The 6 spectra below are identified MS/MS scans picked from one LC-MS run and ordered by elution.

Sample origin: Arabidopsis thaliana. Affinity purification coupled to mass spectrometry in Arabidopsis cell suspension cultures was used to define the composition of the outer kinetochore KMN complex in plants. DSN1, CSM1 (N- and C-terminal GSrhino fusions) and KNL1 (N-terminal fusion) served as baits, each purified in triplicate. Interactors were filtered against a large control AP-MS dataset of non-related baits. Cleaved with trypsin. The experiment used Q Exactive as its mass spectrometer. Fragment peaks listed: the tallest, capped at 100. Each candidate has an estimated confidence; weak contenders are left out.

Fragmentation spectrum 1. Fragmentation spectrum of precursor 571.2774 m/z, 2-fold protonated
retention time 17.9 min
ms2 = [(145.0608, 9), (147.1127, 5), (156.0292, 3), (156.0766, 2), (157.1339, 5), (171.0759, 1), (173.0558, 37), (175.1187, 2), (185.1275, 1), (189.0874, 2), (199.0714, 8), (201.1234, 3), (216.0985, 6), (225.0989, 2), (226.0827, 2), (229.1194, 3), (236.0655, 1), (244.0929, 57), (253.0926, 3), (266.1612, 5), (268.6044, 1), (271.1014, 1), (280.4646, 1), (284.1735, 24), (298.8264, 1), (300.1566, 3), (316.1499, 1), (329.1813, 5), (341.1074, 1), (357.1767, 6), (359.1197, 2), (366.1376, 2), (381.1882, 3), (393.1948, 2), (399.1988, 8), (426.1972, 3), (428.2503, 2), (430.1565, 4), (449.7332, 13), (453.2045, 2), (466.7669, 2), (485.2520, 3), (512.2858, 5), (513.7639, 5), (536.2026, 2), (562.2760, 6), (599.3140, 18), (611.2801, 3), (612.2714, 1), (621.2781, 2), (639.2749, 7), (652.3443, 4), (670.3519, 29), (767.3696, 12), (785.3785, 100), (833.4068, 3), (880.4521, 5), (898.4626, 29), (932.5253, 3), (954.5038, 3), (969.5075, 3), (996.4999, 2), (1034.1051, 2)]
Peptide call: DGAIDASIDHK
Reliability: 99%
Could also be: none
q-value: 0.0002
Measured neutral mass: 1140.540 Da
Order not fixed by the main ion series: none
What each peak is:
a2	145.0608
y1	147.1127
int(AI-28)	157.1339
b2	173.0558
int(AI)	185.1275
int(SI)	201.1234
a3	216.0985
int(DH-28)	225.0989
b3-18	226.0827
int(ID)	229.1194
b3	244.0929
int(DH)	253.0926
y2-18	266.1612
y2	284.1735
int(AID)	300.1566
int(SID)	316.1499
a4	329.1813
b4	357.1767
y3-18	381.1882
y7^2	393.1948
y3	399.1988
y8^2	449.7332
y9^2	485.2520
y4	512.2858
y10^2	513.7639
parent-18^2	562.2760
y5	599.3140
y6-18	652.3443
y6	670.3519
y7-18	767.3696
y7	785.3785
y8-18	880.4521
y8	898.4626
y9	969.5075

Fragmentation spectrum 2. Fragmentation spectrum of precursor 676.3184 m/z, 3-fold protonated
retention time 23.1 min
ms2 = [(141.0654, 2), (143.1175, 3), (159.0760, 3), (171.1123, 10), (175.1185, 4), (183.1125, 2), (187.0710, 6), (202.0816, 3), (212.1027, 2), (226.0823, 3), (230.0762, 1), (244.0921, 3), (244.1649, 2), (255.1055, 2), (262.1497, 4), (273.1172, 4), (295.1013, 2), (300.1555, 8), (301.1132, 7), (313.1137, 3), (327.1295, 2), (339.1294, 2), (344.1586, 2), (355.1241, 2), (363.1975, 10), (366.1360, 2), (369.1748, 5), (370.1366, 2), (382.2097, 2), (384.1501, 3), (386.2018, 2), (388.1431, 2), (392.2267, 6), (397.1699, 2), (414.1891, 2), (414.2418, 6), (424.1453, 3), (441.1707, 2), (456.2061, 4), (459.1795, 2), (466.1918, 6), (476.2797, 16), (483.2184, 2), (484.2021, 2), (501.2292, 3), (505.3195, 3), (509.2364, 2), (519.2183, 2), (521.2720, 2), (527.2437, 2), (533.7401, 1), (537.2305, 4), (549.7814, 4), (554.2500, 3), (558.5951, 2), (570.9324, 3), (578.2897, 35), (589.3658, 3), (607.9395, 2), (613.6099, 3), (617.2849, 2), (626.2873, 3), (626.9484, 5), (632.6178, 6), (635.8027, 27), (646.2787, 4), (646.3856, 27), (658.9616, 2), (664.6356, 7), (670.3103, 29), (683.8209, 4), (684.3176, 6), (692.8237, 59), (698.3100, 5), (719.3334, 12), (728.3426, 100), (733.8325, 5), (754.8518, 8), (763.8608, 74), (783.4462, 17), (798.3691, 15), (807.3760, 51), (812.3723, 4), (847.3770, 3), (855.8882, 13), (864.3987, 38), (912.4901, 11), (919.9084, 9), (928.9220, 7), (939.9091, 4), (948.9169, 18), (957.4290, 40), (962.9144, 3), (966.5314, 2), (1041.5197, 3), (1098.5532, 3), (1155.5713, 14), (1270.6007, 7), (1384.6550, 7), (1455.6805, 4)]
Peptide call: LGENSAANDGGEEHGIITSR
Reliability: 99%
Could also be: none
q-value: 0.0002
Measured neutral mass: 2025.933 Da
Order not fixed by the main ion series: none
What each peak is:
int(SA-18)	141.0654
a2	143.1175
int(SA)	159.0760
b2	171.1123
y1	175.1185
int(GE)	187.0710
int(NS)	202.0816
int(EN-18)	226.0823
int(ND)	230.0762
int(EN)	244.0921
y2	262.1497
int(NSA)	273.1172
b3	300.1555
int(GEN)	301.1132
int(NSAA)	344.1586
y3	363.1975
int(GENS)	388.1431
y7^2	392.2267
b4-17	397.1699
y4	476.2797
b5-18	483.2184
b5-17	484.2021
b5	501.2292
y9^2	521.2720
y10^2	549.7814
b6-18	554.2500
y11^2	578.2897
y5	589.3658
y12^2	635.8027
y6	646.3856
parent-18^3	670.3103
y13-18^2	683.8209
y13-17^2	684.3176
y13^2	692.8237
y14-18^2	719.3334
y14^2	728.3426
y15-18^2	754.8518
y15^2	763.8608
y7	783.4462
y16-18^2	798.3691
y16^2	807.3760
y17-17^2	855.8882
y17^2	864.3987
y8	912.4901
y18-18^2	919.9084
y18^2	928.9220
y19-17^2	948.9169
y19^2	957.4290
y9	1041.5197
y10	1098.5532
y11	1155.5713
y12	1270.6007
y14	1455.6805

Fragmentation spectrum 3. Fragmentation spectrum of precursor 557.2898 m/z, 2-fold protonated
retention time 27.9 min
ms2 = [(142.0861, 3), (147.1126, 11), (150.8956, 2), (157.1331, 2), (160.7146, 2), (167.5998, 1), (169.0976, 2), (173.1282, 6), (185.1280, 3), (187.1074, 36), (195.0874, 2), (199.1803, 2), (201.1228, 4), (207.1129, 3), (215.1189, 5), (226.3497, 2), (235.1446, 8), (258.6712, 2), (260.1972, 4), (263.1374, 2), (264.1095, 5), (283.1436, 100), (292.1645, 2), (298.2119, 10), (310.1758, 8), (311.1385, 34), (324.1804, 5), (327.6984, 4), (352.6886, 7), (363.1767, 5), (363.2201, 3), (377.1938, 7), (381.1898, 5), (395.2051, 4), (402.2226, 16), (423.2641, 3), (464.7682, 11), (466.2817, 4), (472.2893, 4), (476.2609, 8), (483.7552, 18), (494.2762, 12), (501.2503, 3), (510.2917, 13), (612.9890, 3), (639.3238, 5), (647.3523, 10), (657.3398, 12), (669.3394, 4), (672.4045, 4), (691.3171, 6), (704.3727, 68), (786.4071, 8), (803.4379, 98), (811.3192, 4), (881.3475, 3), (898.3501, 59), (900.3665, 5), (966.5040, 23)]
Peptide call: FYVGHSIYK
Reliability: 99%
Could also be: none
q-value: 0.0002
Measured neutral mass: 1112.565 Da
Order not fixed by the main ion series: none
What each peak is:
y1	147.1126
int(SI-28)	173.1282
int(GH)	195.0874
int(SI)	201.1228
int(YV-28)	235.1446
int(YV)	263.1374
a2	283.1436
y2-18	292.1645
y2	310.1758
b2	311.1385
y5^2	324.1804
y6^2	352.6886
int(VGHS)	381.1898
int(GHSI)	395.2051
y7^2	402.2226
y3	423.2641
y8^2	483.7552
y4	510.2917
y5	647.3523
b6	691.3171
y6	704.3727
y7	803.4379
y8	966.5040

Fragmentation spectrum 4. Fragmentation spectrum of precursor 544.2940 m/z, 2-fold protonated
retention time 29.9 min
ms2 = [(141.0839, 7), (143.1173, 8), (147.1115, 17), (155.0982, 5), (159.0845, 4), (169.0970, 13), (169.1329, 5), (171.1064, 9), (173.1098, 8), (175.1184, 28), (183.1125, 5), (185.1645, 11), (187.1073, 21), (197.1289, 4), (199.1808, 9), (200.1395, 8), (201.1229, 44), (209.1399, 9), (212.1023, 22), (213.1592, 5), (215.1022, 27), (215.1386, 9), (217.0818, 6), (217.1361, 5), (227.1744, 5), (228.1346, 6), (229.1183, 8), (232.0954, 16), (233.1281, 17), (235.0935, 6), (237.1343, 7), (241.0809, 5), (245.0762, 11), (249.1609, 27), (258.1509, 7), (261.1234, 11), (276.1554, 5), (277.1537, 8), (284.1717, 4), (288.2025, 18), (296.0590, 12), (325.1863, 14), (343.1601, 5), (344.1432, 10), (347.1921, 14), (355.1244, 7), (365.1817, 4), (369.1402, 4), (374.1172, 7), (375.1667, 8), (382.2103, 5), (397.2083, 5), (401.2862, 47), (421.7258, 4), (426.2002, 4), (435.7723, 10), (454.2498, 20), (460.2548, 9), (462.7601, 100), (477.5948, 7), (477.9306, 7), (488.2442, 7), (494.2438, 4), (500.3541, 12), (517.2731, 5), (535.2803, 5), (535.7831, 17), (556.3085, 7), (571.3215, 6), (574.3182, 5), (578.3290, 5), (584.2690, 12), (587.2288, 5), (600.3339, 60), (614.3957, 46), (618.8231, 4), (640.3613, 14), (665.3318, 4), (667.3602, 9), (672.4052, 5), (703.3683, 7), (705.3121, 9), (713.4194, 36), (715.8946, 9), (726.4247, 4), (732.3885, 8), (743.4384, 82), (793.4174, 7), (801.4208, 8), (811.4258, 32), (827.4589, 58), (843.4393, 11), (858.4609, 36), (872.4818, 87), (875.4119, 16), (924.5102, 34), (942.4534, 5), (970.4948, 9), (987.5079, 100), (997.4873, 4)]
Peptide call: YPNLGPVAEK
Reliability: 90%
Could also be: none
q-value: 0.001
Measured neutral mass: 1086.573 Da
Order not fixed by the main ion series: G5-V7
What each peak is:
y1	147.1115
a2	233.1281
b2	261.1234
y2	276.1554
int(PNL)	325.1863
y3	347.1921
b3	375.1667
int(PNLG)	382.2103
int(PVAE)	397.2083
y9-17^2	454.2498
a4	460.2548
y9^2	462.7601
b4	488.2442
parent-18^2	535.2803
parent-17^2	535.7831
int(PNLGPV)	578.3290
y6	600.3339
y7	713.4194
y8	827.4589
y9	924.5102
Probable co-eluting peptide: VDEENVLIR [z=2] - y1 175.1184, b2 215.1022, y2 288.2025, b3 344.1432, y3 401.2862, y4 500.3541, b5 587.2288, y5 614.3957, y6 743.4384, y7 872.4818, y8 987.5079

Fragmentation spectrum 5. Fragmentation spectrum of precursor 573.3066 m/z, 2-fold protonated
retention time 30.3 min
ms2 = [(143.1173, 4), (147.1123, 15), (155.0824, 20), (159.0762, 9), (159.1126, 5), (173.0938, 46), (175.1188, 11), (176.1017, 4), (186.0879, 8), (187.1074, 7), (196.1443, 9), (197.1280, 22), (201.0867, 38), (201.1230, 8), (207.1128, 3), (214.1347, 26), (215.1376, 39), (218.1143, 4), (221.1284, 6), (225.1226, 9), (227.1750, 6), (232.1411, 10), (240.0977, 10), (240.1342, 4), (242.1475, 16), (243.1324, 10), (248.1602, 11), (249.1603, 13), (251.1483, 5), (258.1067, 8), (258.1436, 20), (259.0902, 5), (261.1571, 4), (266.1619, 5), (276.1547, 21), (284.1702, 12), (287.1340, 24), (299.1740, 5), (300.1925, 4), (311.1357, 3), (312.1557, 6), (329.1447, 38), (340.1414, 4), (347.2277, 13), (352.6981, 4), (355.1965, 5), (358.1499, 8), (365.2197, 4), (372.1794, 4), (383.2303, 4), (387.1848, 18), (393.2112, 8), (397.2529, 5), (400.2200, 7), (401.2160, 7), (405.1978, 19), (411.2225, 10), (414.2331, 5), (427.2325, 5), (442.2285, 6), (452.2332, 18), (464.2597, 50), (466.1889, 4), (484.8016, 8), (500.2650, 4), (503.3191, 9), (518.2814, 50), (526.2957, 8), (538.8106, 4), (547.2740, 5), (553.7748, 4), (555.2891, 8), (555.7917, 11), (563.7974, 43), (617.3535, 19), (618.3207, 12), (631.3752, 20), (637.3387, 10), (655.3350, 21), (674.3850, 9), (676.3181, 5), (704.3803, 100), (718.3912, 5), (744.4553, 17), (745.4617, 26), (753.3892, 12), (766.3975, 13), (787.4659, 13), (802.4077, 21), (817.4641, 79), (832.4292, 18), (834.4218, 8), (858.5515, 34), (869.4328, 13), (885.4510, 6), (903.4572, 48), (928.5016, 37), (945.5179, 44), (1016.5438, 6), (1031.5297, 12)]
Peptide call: AEQLSVLEEK
Reliability: 99%
Could also be: none
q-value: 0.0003
Measured neutral mass: 1144.599 Da
Order not fixed by the main ion series: A1-E2
What each peak is:
y1	147.1123
int(SV-28)	159.1126
a2	173.0938
int(SV)	187.1074
b2	201.0867
int(LS)	201.1230
int(LE-28)	215.1376
int(LE-18)	225.1226
int(EQ-18)	240.0977
int(QL)	242.1475
int(LE)	243.1324
int(EQ)	258.1067
y2-18	258.1436
int(EE)	259.0902
y2	276.1547
int(LSV)	300.1925
b3-18	311.1357
b3	329.1447
y6^2	352.6981
y3-18	387.1848
y3	405.1978
a4	414.2331
b4	442.2285
y8-18^2	464.2597
y4-18	500.2650
y4	518.2814
y5	617.3535
y6	704.3803
y7	817.4641
y8-17	928.5016
y8	945.5179
Probable co-eluting peptide: TGQLIQGVVTK [z=2] - b2 159.0762, y2 248.1602, b3 287.1340, y3 347.2277, b4 400.2200, y5 503.3191, y6 631.3752, y7 744.4553

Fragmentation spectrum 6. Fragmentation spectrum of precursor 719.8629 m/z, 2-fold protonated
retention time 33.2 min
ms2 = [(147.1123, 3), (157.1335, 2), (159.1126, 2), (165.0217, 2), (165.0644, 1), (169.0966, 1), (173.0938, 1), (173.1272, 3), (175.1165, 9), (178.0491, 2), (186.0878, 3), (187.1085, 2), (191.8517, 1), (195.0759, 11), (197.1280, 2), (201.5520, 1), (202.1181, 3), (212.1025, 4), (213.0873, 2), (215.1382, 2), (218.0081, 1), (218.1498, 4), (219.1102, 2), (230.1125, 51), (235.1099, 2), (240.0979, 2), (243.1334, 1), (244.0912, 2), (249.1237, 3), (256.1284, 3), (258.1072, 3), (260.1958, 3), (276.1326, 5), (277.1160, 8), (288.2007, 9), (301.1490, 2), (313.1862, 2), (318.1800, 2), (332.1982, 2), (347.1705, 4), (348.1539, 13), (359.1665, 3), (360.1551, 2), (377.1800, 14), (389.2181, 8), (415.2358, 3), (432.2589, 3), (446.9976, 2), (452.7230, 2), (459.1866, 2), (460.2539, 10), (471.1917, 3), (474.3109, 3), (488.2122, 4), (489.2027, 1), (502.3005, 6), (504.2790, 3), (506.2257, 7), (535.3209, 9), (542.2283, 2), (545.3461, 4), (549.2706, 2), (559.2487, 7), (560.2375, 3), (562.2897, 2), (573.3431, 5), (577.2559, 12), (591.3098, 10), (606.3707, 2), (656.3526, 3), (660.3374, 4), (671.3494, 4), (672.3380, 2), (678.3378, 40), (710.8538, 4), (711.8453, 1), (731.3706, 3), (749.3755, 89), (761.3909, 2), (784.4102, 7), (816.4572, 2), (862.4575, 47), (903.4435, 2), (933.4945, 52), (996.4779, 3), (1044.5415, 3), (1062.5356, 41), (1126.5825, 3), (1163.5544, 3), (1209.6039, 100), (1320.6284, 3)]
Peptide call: TQFEAIASSSEIR
Reliability: 99%
Could also be: none
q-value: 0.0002
Measured neutral mass: 1437.711 Da
Order not fixed by the main ion series: T1-Q2, S10-E11
What each peak is:
y1	175.1165
a2	202.1181
b2-18	212.1025
b2-17	213.0873
int(EI-28)	215.1382
b2	230.1125
int(EI)	243.1334
int(FE-28)	249.1237
int(QF)	276.1326
int(FE)	277.1160
y2	288.2007
int(FEA)	348.1539
b3-18	359.1665
b3-17	360.1551
b3	377.1800
b4-18	488.2122
y4	504.2790
b4	506.2257
b5-18	559.2487
b5-17	560.2375
b5	577.2559
y5	591.3098
b6-18	672.3380
y6	678.3378
parent-18^2	710.8538
y7-18	731.3706
y7	749.3755
y8	862.4575
y9	933.4945
y10	1062.5356
y11	1209.6039
y12-17	1320.6284